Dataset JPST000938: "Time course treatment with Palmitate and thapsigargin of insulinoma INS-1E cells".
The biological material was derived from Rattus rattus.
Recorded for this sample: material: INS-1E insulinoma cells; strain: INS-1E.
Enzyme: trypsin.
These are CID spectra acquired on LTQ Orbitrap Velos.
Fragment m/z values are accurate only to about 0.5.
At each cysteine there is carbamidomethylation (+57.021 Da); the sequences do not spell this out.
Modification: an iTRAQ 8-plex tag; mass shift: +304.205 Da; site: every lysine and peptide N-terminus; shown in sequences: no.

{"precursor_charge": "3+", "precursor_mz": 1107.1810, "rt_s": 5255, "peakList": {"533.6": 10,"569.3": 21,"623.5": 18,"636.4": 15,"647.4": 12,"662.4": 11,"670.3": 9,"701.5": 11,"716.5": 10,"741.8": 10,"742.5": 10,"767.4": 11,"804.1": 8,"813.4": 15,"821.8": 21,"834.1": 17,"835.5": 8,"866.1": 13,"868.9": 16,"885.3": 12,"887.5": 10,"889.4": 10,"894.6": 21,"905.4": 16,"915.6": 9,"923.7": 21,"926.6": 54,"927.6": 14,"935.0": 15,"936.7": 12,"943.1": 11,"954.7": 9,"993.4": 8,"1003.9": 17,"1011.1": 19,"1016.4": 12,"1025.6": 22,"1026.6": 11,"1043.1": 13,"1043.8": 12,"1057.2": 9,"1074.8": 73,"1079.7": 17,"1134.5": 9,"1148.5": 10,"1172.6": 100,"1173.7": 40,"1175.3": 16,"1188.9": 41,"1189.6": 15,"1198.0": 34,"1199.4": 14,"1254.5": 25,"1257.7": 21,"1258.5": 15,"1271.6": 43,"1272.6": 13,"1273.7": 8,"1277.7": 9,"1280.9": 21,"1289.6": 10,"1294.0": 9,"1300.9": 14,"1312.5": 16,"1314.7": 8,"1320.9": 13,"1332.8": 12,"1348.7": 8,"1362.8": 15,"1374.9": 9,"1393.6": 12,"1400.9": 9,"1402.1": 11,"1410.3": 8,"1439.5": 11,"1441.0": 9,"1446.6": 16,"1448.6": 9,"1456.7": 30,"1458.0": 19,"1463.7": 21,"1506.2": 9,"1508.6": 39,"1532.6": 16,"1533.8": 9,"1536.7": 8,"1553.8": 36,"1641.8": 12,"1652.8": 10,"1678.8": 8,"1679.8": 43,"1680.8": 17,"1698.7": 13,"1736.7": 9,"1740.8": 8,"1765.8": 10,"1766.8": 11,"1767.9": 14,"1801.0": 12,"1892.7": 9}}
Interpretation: LNDSYSCLGW(diox)FSPGQVFVLDEYCAR
Assignment confidence: 0.85
Modifications: dioxidation on W10 | Intensity explained: 42% | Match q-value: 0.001 | Neutral mass: 3318.521 Da | Order taken from the database: L1-D3, S4-L8, G14-Q15, F17-V18, D20-E21, C23-R25
Ion assignments: 569.3 [y4] | 813.4 [y6] | 926.6 [y7] | 1172.6 [y9] | 1271.6 [y10] | 636.4 [y10 2+] | 1456.7 [y12] | 1553.8 [y13] | 894.6 [y15 2+] | 647.4 [b3] | 1257.7 [b8] | 1314.7 [b9] | 1679.8 [b11] | 1074.8 [b16 2+] | 1198.0 [b18 2+] | 1458.0 [b22 2+] | 1536.7 [y13-NH3] | 1188.9 [b18-H2O 2+] | 927.6 [y7 iso1] | 1173.7 [y9 iso1] | 1258.5 [b8 iso1] | 1272.6 [y10 iso1] | 1680.8 [b11 iso1]